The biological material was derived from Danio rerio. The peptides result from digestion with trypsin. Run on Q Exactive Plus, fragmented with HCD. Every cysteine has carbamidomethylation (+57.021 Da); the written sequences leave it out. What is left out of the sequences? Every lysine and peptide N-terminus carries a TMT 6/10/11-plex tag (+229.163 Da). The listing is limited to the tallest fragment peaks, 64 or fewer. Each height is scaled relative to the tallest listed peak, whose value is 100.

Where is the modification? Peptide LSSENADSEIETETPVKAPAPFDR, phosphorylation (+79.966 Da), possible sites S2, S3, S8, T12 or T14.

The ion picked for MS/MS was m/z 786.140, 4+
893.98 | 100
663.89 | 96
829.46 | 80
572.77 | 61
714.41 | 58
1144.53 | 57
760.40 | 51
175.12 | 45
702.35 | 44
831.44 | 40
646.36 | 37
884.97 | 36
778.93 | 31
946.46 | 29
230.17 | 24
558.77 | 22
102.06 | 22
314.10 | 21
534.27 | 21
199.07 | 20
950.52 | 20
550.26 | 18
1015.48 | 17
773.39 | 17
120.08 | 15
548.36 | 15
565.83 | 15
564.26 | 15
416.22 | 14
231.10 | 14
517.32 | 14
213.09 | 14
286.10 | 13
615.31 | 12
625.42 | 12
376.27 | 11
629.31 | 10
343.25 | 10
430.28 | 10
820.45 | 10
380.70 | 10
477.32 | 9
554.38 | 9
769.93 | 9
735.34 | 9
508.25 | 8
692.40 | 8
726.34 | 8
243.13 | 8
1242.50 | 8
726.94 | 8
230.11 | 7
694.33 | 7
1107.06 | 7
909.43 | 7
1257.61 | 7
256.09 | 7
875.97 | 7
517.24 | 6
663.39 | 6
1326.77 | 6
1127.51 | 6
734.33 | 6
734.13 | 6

Looking at y13++ at 829.46, y14++ at 893.98 and y15++ at 950.52, the match is with S8, not with T12. A modification at S8 accounts for b4+ at 646.36, b5+ at 760.40 and b6+ at 831.44, whereas one at S3 does not. It is S8, and not S2, that fits b4+ at 646.36, b5+ at 760.40 and b6+ at 831.44. Site assignment: S8 (LSSENADS[Phospho]EIETETPVKAPAPFDR).

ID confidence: confident
What each peak is: 102.06 (imm. E) | 120.08 (imm. F) | 175.12 (y1+) | 213.09 (internal-ET-H2O) | 230.17 (intact tag) | 231.10 (internal-ET) | 243.13 (internal-EI) | 343.25 (b1+) | 430.28 (b2+) | 517.24 (y4-NH3+) | 517.32 (b3+) | 534.27 (y4+) | 554.38 (internal-PVK) | 565.83 (y8++) | 625.42 (internal-PVKA) | 646.36 (b4+) | 663.89 (y10++) | 702.35 (y6+) | 714.41 (y11++) | 760.40 (b5+) | 769.93 (y12-H2O++) | 773.39 (y7+) | 778.93 (y12++) | 820.45 (y13-H2O++) | 829.46 (y13++) | 831.44 (b6+) | 884.97 (y14-H2O++) | 893.98 (y14++) | 946.46 (b7+) | 950.52 (y15++) | 1015.48 (b8-H3PO4+) | 1107.06 (y18-H3PO4++) | 1144.53 (b9-H3PO4+) | 1242.50 (b9+) | 1257.61 (b10-H3PO4+) | 1326.77 (y10+)